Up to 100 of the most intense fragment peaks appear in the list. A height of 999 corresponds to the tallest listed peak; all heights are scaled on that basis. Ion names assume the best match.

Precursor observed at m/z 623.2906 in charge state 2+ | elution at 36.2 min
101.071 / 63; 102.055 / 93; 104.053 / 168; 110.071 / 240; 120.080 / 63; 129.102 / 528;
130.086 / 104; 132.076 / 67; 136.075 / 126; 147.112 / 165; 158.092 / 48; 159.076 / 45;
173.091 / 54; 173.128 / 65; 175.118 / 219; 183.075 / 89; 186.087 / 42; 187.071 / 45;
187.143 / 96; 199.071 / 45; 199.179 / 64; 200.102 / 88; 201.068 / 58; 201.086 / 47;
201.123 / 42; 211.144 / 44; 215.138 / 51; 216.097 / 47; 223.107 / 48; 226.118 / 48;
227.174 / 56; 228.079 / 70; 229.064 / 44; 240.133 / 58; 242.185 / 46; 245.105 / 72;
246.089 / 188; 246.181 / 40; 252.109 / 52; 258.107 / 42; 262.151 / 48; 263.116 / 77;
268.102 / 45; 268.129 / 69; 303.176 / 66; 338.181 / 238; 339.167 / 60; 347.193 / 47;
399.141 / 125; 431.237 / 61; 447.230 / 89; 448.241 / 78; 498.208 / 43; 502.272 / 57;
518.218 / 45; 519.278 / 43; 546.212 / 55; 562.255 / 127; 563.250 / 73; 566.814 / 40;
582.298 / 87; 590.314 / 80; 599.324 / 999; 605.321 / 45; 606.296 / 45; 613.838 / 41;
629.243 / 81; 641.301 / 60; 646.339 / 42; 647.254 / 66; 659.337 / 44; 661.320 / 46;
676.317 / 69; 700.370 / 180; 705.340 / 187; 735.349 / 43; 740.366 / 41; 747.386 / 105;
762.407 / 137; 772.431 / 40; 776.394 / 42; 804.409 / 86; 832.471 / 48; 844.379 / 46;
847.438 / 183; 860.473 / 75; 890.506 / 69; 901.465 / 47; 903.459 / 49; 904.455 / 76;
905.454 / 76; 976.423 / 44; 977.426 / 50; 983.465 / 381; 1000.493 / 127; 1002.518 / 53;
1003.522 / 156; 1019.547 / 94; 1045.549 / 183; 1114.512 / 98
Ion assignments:
175.12 y(1) +R
303.18 y(2) +Q
431.24 y(3) +Q
502.27 y(4) +A
599.32 y(5) +P
700.37 y(6) +T
847.44 y(7) +F
1000.49 y(8) +H(+15.99)
246.09 b(2) +MN
399.14 b(3) +H(+15.99)
546.21 b(4) +F
647.25 b(5) +T
158.09 y(1)-NH3
582.30 y(5)-NH3
983.47 y(8)-NH3
228.08 b(2)-H2O
229.06 b(2)-NH3
629.24 b(5)-H2O
518.22 a(4)
101.07 imm. Q
104.05 imm. M
110.07 imm. H
120.08 imm. F
Suggested sequence: MNH(+15.99)FTPAQQR
Confidence in the match: fair
Alternatives: M(+15.99)NHFTPAQQR - speculative
Protein's organism: Vibrio cholerae

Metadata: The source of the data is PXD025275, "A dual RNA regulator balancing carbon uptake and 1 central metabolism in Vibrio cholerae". Derived from Vibrio cholerae O1 biovar El Tor str. N16961. Conditions of this sample: material: cell lysate immunoprecipitate; genotype: wild type with SPA-tagged vcdP over-expression plasmid; treatment: anti-FLAG pull-down; medium: LB; time: mid-log phase. Proteins were proteolysed with trypsin. Instrument used: Q Exactive Plus. Fragmentation used: HCD.